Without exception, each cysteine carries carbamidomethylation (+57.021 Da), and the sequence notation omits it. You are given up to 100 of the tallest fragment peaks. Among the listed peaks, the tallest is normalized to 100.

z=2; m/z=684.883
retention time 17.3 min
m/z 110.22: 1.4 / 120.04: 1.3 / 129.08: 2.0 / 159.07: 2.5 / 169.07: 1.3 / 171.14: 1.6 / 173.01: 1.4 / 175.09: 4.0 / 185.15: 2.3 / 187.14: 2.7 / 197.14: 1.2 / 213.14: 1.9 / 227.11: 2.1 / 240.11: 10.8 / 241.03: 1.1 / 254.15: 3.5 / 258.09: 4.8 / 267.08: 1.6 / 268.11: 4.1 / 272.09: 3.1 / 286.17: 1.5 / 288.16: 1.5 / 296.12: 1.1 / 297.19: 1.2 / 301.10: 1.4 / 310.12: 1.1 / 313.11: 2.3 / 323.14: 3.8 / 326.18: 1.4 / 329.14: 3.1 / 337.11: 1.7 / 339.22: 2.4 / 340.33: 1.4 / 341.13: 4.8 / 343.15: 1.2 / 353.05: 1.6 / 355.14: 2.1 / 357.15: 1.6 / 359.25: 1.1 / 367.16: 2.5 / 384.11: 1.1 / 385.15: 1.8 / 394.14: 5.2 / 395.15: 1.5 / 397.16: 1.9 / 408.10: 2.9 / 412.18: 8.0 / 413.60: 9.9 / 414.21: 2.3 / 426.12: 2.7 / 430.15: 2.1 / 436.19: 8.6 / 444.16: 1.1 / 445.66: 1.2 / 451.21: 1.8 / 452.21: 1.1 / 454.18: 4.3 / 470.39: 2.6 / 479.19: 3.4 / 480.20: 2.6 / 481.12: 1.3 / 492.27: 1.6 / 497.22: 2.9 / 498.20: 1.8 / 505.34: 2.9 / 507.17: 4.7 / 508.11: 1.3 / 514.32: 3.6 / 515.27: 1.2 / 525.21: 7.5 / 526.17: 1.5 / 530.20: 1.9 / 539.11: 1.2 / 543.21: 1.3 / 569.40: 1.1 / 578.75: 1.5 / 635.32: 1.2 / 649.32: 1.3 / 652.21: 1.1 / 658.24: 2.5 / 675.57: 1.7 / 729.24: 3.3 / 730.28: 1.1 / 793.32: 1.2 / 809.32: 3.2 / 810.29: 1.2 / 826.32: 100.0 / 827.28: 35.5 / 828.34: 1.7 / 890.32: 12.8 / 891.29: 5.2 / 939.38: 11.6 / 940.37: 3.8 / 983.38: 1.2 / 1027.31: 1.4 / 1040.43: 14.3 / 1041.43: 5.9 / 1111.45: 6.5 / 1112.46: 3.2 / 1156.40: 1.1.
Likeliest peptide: ASVATLPAQNQLR
Probability correct: 99%
Runners-up: none found
Elemental formula: C58H101N19O19; Cleavages seen: 8 of 12; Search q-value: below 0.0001; Protein match: Sterile20-like kinase, isoform B (Slik, Q9W179); Protein's organism: Drosophila melanogaster; Precursor neutral mass: 1367.751 Da; Order not shown by the fragments: A1-S2, Q9-L12
Annotation:
y7	826.32
y7 isotope	827.28
y9	1040.43
y8	939.38
b3-H2O	240.11
y7++	413.60
b5-H2O	412.18
b6-H2O	525.21
y10	1111.45
y9 isotope	1041.43
b3	258.09
y1	175.09
y8 isotope	940.37
y6	729.24
y7-NH3	809.32
y10 isotope	1112.46
b4	329.14
b2	159.07
y5	658.24
b5	430.15
b6-H2O isotope	526.17
y7-NH3 isotope	810.29
y6 isotope	730.28

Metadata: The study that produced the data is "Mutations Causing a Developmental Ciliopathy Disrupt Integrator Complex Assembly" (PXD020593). The study's record names Drosophila melanogaster and Homo sapiens. The sample: strain: S2. Digestion protease: trypsin. For these measurements the instrument was Orbitrap Fusion. Fragment m/z values are accurate only to about 0.5.